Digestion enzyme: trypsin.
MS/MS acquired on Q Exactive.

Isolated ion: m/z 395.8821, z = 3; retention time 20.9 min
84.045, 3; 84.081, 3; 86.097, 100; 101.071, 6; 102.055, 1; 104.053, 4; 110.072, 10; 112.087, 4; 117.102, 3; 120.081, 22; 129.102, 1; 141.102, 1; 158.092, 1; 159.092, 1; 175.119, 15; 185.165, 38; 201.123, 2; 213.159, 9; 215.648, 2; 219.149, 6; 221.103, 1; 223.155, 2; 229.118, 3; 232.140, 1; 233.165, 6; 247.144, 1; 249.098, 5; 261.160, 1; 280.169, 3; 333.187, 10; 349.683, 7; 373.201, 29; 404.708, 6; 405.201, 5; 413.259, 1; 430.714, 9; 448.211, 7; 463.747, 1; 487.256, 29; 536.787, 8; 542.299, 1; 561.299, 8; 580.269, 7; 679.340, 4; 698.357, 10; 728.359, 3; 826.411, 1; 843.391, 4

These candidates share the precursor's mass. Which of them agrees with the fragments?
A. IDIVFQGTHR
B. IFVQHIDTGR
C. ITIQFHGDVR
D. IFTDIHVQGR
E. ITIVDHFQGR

Candidate B.

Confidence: secure
Assignments: 84.045 Q-NH3 immonium; 86.097 L/I immonium; 101.071 Q immonium; 110.072 H immonium; 112.087 R-NH3 immonium; 120.081 F immonium; 158.092 y1-NH3+; 175.119 y1+; 201.123 int(ID-CO); 219.149 int(FV-CO); 229.118 int(ID); 232.140 y2+; 233.165 a2+; 247.144 int(FV); 261.160 b2+; 333.187 y3+; 349.683 y6++; 404.708 y7-H2O++; 405.201 y7-NH3++; 448.211 y4+; 561.299 y5+; 698.357 y6+; 826.411 y7+